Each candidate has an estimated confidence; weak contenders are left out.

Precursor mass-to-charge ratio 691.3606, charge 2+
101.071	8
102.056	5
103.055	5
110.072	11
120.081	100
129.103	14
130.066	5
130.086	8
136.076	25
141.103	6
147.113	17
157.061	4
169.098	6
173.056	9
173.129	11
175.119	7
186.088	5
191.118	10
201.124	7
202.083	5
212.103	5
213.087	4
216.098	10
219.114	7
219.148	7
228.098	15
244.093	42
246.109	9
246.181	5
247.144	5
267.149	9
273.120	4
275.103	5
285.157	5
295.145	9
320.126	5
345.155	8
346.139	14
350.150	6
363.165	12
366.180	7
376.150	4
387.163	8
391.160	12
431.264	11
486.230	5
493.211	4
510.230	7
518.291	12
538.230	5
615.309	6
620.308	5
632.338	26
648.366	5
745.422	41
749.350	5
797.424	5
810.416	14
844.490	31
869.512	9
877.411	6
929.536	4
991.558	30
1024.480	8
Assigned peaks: 101.071 (immonium Q); 120.081 (immonium F); 129.103 (y(1)-H2O); 130.086 (y(1)-NH3); 147.113 (y(1)); 173.056 (b(2)); 186.088 (internal GQ); 191.118 (internal AF-CO); 202.083 (internal NS); 216.098 (a(3)); 219.114 (internal AF); 219.148 (internal FV-CO); 244.093 (b(3)); 246.181 (y(2)); 247.144 (internal FV); 267.149 (internal FF-CO); 273.120 (internal SGQ); 285.157 (internal GQV); 295.145 (internal FF); 363.165 (a(4)); 366.180 (internal AFF); 387.163 (internal NSGQ); 391.160 (b(4)); 431.264 (y(4)); 518.291 (y(5)); 538.230 (b(5)); 615.309 (y(6)-NH3); 632.338 (y(6)); 745.422 (y(7)); 844.490 (y(8)); 991.558 (y(9))
Leading candidate: GDAFFVINSGQVK
Reliability: very strong
Modifications: none
Molecular formula: C63H96N16O19
Monoisotopic mass: 1380.7038 Da
Explained intensity: 66%
Bonds covered: 10 of 12
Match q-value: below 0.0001
Likely also present: SSALFQEMADGVK [z=2] - 246.109 (b(3)); 620.308 (y(6)); 749.350 (y(7)); 877.411 (y(8)); 1024.480 (y(9))

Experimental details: Proteolysis was carried out with trypsin. The technique used to fragment the peptides was HCD.